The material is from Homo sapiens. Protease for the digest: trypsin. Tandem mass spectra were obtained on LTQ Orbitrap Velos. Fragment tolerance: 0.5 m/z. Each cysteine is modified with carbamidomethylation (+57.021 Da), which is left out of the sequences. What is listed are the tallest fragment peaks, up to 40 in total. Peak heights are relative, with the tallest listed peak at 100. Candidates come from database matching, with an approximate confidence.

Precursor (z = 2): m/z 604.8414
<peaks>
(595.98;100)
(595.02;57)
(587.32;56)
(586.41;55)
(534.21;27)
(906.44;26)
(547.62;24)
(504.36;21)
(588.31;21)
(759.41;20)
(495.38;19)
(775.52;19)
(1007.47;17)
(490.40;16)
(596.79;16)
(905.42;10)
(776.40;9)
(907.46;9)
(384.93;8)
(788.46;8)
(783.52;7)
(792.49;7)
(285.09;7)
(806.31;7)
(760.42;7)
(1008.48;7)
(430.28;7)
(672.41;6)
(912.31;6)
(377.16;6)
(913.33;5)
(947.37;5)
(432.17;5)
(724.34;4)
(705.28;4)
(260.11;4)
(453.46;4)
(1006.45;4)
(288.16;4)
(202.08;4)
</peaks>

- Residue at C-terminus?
  Lysine, K.

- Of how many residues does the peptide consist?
  Its length is 10 residues.

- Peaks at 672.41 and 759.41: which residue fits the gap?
  Gap 87.00: serine (S), residue mass 87.03.

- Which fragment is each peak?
  m/z 202.08: b2
m/z 285.09: b3-H2O
m/z 430.28: y3
m/z 432.17: b4-H2O
m/z 495.38: y8-H2O²⁺
m/z 504.36: y8²⁺
m/z 547.62: y9²⁺
m/z 595.98: precursor-H2O²⁺
m/z 672.41: y5
m/z 759.41: y6
m/z 760.42: y6 13C
m/z 906.44: y7
m/z 907.46: y7 13C
m/z 1007.47: y8
m/z 1008.48: y8 13C

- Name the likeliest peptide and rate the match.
  #1 NSTFSEIFK[Label:2H(4)]K[Label:2H(4)]: 99%

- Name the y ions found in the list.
  y3, y5, y6, y7, y8 and y9.